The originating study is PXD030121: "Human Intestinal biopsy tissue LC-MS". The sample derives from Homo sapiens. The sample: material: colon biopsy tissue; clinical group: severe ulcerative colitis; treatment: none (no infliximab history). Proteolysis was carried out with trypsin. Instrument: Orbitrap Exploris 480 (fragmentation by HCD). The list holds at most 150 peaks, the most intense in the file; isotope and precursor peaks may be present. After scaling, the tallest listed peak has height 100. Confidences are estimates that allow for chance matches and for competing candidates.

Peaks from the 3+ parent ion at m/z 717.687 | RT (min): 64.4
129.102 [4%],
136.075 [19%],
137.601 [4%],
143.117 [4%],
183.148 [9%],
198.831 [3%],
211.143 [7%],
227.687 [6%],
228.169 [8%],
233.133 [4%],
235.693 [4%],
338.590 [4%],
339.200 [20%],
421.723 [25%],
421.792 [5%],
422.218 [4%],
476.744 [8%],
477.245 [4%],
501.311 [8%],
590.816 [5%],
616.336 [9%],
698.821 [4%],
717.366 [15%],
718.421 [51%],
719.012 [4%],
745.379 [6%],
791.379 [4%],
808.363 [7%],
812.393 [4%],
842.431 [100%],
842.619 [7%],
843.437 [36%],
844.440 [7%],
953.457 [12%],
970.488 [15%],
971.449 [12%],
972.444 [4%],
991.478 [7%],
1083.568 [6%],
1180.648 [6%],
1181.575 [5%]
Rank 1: FLQC(cam)TSAYPLQPEDVNLR, 90%
Elemental formula: C95H147N25O30S | Source protein: N-acetylneuraminate-9-phosphate synthase (NANS, Q9NR45) | Neutral mass: 2150.039 Da | Peptide ends: one end was not made by the enzyme | Order taken from the database: F1-A7, V15-R18
Peak assignments:
501.311 y4
616.336 y5
745.379 y6
842.431 y7
421.723 y7²⁺
970.488 y8
1083.568 y9
590.816 y10²⁺
808.363 b7
953.457 y8-NH3
476.744 y8-H2O²⁺
183.148 PL-CO internal
211.143 PL internal
339.200 PLQ internal
136.075 imm Y
477.245 y8-H2O²⁺ 13C
843.437 y7 13C
844.440 y7 13C2